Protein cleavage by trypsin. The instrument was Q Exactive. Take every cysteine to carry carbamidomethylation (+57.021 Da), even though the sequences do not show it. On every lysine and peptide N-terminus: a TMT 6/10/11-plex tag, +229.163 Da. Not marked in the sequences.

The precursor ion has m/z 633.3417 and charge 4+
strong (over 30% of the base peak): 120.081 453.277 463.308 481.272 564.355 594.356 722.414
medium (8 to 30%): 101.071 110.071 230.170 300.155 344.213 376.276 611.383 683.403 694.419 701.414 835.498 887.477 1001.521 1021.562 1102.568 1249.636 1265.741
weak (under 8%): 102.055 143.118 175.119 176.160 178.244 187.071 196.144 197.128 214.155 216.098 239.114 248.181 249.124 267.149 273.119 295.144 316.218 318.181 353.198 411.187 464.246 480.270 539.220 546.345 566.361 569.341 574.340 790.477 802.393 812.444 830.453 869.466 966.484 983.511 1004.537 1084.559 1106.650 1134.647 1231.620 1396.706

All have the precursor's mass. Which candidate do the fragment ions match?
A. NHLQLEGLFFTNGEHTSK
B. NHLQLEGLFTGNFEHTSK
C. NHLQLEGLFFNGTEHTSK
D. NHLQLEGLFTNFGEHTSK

Choice A, NHLQLEGLFFTNGEHTSK. For the b and y ions, the match counts are 17 for A, 14 for B, 15 for C and 15 for D.

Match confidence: 99%
What each peak is: 376.276 [y1 +K], 463.308 [y2 +S], 564.355 [y3 +T], 701.414 [y4 +H], 830.453 [y5 +E], 887.477 [y6 +G], 1001.521 [y7 +N], 1102.568 [y8 +T], 1249.636 [y9 +F], 1396.706 [y10 +F], 344.213 [b1 +N], 481.272 [b2 +H], 594.356 [b3 +L], 722.414 [b4 +Q], 835.498 [b5 +L], 1021.562 [b7 +EG], 1134.647 [b8 +L], 546.345 [y3-H2O], 683.403 [y4-H2O], 812.444 [y5-H2O], 869.466 [y6-H2O], 983.511 [y7-H2O], 1084.559 [y8-H2O], 1231.620 [y9-H2O], 464.246 [b2-NH3], 353.198 [b4-NH3^2], 1004.537 [b7-NH3], 316.218 [a1], 453.277 [a2], 566.361 [a3], 694.419 [a4], 1106.650 [a8], 187.071 [int EG], 216.098 [int TN], 239.114 [int HT], 249.124 [int FT], 267.149 [int FF-CO], 273.119 [int TNG], 295.144 [int FF], 300.155 [int LEG], 318.181 [int GLF], 101.071 [Q immonium], 102.055 [E immonium], 110.071 [H immonium], 120.081 [F immonium], 230.170 [tag ion]